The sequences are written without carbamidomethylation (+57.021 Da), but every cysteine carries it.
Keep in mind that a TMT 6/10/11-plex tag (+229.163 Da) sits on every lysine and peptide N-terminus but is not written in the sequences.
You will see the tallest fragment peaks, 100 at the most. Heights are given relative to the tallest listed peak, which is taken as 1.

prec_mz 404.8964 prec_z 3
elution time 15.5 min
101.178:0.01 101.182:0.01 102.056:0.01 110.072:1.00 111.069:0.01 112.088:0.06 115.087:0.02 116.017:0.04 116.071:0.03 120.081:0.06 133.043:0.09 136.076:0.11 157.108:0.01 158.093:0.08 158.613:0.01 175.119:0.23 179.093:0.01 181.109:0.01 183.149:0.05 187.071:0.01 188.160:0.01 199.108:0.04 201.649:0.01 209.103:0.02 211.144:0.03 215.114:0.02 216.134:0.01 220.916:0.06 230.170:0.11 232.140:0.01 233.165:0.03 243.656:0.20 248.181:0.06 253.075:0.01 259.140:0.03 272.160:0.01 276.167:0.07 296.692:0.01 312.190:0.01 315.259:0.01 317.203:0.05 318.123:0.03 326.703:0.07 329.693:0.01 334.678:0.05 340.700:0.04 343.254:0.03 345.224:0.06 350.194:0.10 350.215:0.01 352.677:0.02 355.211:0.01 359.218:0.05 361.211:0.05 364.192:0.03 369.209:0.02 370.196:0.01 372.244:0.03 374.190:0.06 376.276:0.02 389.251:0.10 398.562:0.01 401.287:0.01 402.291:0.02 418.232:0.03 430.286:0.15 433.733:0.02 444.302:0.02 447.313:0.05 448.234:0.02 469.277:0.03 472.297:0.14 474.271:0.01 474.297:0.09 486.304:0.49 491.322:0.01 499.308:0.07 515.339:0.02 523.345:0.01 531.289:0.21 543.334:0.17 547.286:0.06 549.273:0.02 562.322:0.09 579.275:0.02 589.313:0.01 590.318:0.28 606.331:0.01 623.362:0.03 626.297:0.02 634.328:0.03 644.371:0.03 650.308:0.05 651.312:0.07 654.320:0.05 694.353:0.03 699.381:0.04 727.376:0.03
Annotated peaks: y1 +R = 175.119, y2 +T = 276.167, y3 +L = 389.251, y4 +P = 486.304, y4^2 = 243.656, y5 +H = 623.362, b1 +S = 317.203, b2 +L = 430.286, b3 +C = 590.318, b4 +H = 727.376, b4^2 = 364.192, y1-H2O = 157.108, y1-NH3 = 158.093, y2-NH3 = 259.140, y4-NH3 = 469.277, y5-NH3 = 606.331, a2 = 402.291, a3 = 562.322, a4 = 699.381, internal PL-CO = 183.149, internal PL = 211.144, internal PLT = 312.190, imm. H = 110.072, imm. R-NH3 = 112.088, imm. C(cam) = 133.043, intact tag = 230.170
Rank 1: SLCHPLTR, near certain, 99%
Modifications: only the fixed ones | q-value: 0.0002

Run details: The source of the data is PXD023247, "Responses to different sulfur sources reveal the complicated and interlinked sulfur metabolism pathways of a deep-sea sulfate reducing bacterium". Sample organism: Oceanidesulfovibrio marinus. Conditions of this sample: run type: fraction series; strain: CS1; material: cells. The protease used was trypsin. Tandem mass spectra were obtained on Q Exactive Plus by means of HCD fragmentation.